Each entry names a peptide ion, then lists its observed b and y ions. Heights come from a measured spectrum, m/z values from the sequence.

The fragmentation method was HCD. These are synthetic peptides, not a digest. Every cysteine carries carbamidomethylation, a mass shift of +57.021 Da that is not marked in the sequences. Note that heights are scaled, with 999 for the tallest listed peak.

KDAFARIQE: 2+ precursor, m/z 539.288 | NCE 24
pico m/z 949.474, int. 999 [y8]
pico m/z 834.447, int. 559 [y7]
pico m/z 465.761, int. 536 [b8(2+)]
pico m/z 244.129, int. 309 [b2]
pico m/z 616.341, int. 286 [y5]
pico m/z 763.410, int. 262 [y6]
pico m/z 315.166, int. 152 [b3]
pico m/z 545.304, int. 108 [y4]
pico m/z 148.060, int. 90 [y1]
pico m/z 276.119, int. 85 [y2]
pico m/z 462.235, int. 83 [b4]
pico m/z 802.457, int. 78 [b7]
pico m/z 689.373, int. 45 [b6]
pico m/z 533.272, int. 43 [b5]
pico m/z 389.203, int. 33 [y3]
pico m/z 930.516, int. 25 [b8]
pico m/z 401.732, int. 13 [b7(2+)]

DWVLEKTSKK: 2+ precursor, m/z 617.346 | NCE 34
pico m/z 302.114, int. 999 [b2]
pico m/z 833.509, int. 666 [y7]
pico m/z 147.113, int. 404 [y1]
pico m/z 932.578, int. 391 [y8]
pico m/z 401.182, int. 291 [b3]
pico m/z 720.425, int. 275 [y6]
pico m/z 559.832, int. 179 [y9(2+)]
pico m/z 591.382, int. 166 [y5]
pico m/z 463.287, int. 145 [y4]
pico m/z 466.792, int. 140 [y8(2+)]
pico m/z 275.208, int. 66 [y2]
pico m/z 362.240, int. 65 [y3]
pico m/z 514.266, int. 57 [b4]
pico m/z 643.309, int. 37 [b5]
pico m/z 872.451, int. 32 [b7]
pico m/z 417.258, int. 32 [y7(2+)]
pico m/z 1087.578, int. 28 [b9]

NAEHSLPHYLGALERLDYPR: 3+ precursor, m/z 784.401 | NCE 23
pico m/z 850.449, int. 999 [y14(2+)]
pico m/z 950.507, int. 698 [y16(2+)]
pico m/z 958.984, int. 640 [b17(2+)]
pico m/z 435.235, int. 462 [y3]
pico m/z 1019.037, int. 436 [y17(2+)]
pico m/z 652.305, int. 249 [b6]
pico m/z 452.189, int. 199 [b4]
pico m/z 906.991, int. 181 [y15(2+)]
pico m/z 539.221, int. 176 [b5]
pico m/z 315.130, int. 149 [b3]
pico m/z 186.087, int. 115 [b2]
pico m/z 1083.558, int. 107 [y18(2+)]

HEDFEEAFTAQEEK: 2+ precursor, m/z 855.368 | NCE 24
pico m/z 1443.627, int. 999 [y12]
pico m/z 267.109, int. 944 [b2]
pico m/z 1572.670, int. 394 [y13]
pico m/z 1328.600, int. 373 [y11]
pico m/z 923.447, int. 330 [y8]
pico m/z 705.341, int. 301 [y6]
pico m/z 852.410, int. 300 [y7]
pico m/z 382.136, int. 291 [b3]
pico m/z 787.289, int. 276 [b6]
pico m/z 1181.532, int. 272 [y10]
pico m/z 1005.395, int. 270 [b8]
pico m/z 658.247, int. 270 [b5]
pico m/z 1052.490, int. 265 [y9]
pico m/z 858.326, int. 265 [b7]
pico m/z 276.155, int. 238 [y2]
pico m/z 604.294, int. 208 [y5]
pico m/z 1434.581, int. 208 [b12]
pico m/z 1305.538, int. 171 [b11]
pico m/z 529.204, int. 171 [b4]
pico m/z 1177.480, int. 151 [b10]
pico m/z 533.257, int. 149 [y4]
pico m/z 405.198, int. 149 [y3]
pico m/z 147.113, int. 147 [y1]
pico m/z 1563.623, int. 147 [b13]
pico m/z 1106.443, int. 128 [b9]
pico m/z 717.794, int. 43 [b12(2+)]
pico m/z 786.839, int. 36 [y13(2+)]